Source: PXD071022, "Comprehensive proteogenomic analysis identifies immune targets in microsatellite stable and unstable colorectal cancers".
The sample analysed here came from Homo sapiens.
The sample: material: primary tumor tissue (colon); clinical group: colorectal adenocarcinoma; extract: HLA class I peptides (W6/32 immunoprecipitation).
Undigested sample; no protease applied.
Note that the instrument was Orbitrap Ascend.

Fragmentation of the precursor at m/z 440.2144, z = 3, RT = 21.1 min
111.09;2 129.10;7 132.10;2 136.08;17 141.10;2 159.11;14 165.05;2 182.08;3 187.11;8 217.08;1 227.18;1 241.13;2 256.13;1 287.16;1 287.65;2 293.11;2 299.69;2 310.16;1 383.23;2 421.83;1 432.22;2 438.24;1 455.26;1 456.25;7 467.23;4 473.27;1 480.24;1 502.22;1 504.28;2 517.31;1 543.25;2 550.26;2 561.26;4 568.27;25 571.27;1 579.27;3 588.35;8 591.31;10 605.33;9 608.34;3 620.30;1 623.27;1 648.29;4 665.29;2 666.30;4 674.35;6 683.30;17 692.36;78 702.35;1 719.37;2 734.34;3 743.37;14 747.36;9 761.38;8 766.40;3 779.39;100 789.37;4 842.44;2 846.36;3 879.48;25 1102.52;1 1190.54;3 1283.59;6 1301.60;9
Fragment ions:
129.10 → b2++
136.08 → Imm-Y
182.08 → y1
293.11 → y2-H2O
310.16 → b5-NH3++
455.26 → b4-H2O
456.25 → b4-NH3
467.23 → y3
473.27 → b4
502.22 → int. DTRE
550.26 → y4-H2O
568.27 → y4
665.29 → y5-H2O
683.30 → y5
734.34 → b6-NH3
846.36 → y6
1190.54 → y9
Top hit: KKTDYDTREY (0.99)
Modifications: none; Share of listed intensity explained: 21%; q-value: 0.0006; Taxon: Homo sapiens; Neutral mass: 1317.621 Da